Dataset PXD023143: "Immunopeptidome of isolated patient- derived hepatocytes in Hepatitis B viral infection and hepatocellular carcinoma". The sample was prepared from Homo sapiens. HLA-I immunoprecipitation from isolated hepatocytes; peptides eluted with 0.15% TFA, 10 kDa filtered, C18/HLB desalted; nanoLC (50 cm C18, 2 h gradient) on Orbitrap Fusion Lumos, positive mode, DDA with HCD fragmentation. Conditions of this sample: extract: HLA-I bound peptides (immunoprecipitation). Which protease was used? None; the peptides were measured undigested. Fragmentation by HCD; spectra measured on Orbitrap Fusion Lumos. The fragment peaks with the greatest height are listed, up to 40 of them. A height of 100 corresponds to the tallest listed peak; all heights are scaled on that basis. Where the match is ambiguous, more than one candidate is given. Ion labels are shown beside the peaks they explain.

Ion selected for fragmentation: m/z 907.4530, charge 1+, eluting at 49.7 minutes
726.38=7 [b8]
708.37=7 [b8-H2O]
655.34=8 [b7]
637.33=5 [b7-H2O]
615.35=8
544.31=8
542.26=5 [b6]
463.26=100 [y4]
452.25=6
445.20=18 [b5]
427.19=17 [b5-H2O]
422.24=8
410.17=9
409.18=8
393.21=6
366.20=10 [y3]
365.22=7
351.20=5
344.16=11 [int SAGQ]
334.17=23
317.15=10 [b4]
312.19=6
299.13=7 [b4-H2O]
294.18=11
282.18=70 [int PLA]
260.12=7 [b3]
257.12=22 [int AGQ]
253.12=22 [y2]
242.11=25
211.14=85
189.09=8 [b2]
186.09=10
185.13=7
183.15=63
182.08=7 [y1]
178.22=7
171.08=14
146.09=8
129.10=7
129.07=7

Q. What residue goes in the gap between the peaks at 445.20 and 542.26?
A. It works out to 97.06, which fits proline (P) (residue mass 97.05).

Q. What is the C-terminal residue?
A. Tyrosine, i.e. Y.

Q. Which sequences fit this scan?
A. {"TSAGQPLAY": "confident, 99%"}